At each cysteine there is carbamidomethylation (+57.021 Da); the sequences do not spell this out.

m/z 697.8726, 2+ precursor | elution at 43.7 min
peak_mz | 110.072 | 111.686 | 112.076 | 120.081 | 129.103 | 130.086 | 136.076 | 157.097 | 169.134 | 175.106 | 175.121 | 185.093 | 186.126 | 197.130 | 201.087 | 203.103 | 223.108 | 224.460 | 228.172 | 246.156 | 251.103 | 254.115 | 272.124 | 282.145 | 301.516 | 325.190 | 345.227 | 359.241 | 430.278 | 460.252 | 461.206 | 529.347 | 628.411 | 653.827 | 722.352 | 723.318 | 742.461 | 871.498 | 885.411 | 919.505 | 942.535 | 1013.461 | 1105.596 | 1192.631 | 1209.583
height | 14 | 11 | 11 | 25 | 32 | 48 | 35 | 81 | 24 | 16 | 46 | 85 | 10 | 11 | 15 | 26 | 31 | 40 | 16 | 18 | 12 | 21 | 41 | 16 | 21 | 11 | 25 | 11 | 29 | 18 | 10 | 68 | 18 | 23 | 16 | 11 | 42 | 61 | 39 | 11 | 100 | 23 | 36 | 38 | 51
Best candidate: TTSYAENVVALAR (99%)
PTMs: none | Theoretical neutral mass: 1393.7201 Da | Error: +7.5 ppm | Backbone bonds with an ion: 11 of 12 | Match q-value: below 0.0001 | Source protein: aminodeoxychorismate lyase (OGH68_06375, A0ABY6I2S6) | Location: 142-154 | Measured neutral mass: 1393.731 Da | Order taken from the database: none
Ions assigned: 136.076 [immonium Y], 175.106 [a2], 175.121 [y1], 185.093 [b2-18], 201.087 [int AE], 203.103 [b2], 223.108 [int SY-28], 246.156 [y2], 251.103 [int SY], 272.124 [b3-18], 359.241 [y3], 430.278 [y4], 529.347 [y5], 628.411 [y6], 742.461 [y7], 871.498 [y8], 942.535 [y9], 1105.596 [y10], 1192.631 [y11]
Another precursor seems to contribute: SPPVQYFDDVAR, 2+, precursor 697.34. Ions: 282.145 [b3], 345.227 [y3], 460.252 [y4], 722.352 [y6], 885.411 [y7]

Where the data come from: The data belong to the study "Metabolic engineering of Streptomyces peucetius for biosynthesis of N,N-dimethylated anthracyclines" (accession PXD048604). Material from Streptomyces peucetius subsp. caesius was analysed. The proteins were cleaved with trypsin. Fragmentation was carried out by HCD, with Q Exactive HF as the instrument.